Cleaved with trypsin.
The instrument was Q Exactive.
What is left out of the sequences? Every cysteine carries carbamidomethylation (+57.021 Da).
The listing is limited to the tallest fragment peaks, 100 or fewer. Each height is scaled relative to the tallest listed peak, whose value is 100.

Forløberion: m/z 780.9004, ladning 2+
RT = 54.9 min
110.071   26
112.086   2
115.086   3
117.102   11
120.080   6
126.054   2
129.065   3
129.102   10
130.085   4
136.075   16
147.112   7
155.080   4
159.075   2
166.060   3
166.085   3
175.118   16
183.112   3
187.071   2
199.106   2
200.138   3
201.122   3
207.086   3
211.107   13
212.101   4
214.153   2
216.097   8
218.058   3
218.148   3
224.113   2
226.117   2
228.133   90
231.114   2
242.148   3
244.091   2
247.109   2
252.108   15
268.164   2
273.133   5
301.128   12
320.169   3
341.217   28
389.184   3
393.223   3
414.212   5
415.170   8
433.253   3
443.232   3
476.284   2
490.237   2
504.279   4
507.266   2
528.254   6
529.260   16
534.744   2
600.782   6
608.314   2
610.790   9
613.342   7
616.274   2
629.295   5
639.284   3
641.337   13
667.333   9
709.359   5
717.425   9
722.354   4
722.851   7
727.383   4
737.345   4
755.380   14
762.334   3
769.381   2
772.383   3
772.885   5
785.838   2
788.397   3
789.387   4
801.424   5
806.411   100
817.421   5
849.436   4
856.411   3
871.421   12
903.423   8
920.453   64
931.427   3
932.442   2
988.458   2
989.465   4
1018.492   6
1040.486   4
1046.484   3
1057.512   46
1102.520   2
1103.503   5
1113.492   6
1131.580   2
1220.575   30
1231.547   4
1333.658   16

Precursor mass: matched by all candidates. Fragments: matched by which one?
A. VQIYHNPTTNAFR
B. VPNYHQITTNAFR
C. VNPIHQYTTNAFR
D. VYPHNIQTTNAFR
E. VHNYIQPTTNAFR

A, VQIYHNPTTNAFR. Totals of matched b and y ions: 18 for A, 5 for B, 5 for C, 5 for D and 7 for E.

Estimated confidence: almost certain, 99%
Peak identities: 110.071 [immonium H]; 112.086 [immonium R-NH3]; 120.080 [immonium F]; 136.075 [immonium Y]; 175.118 [y1]; 199.106 [PT internal]; 200.138 [a2]; 211.107 [b2-NH3]; 212.101 [NP internal]; 214.153 [QI-CO internal]; 216.097 [TN internal]; 224.113 [HN-CO internal]; 228.133 [b2]; 242.148 [QI internal]; 252.108 [HN internal]; 273.133 [YH-CO internal]; 301.128 [YH internal]; 341.217 [b3]; 393.223 [y3]; 414.212 [IYH internal]; 415.170 [YHN internal]; 476.284 [a4]; 490.237 [y4-NH3]; 504.279 [b4]; 507.266 [y4]; 528.254 [IYHN internal]; 529.260 [y9^2+]; 608.314 [y5]; 610.790 [y10^2+]; 613.342 [a5]; 641.337 [b5]; 667.333 [y11^2+]; 709.359 [y6]; 722.354 [y12-H2O^2+]; 722.851 [y12-NH3^2+]; 727.383 [a6]; 755.380 [b6]; 772.383 [prec-NH3^2+]; 772.885 [prec-NH3^2+ isotope]; 788.397 [y7-H2O]; 789.387 [y7-NH3]; 806.411 [y7]; 903.423 [y8-NH3]; 920.453 [y8]; 1040.486 [y9-NH3]; 1057.512 [y9]; 1220.575 [y10]; 1333.658 [y11]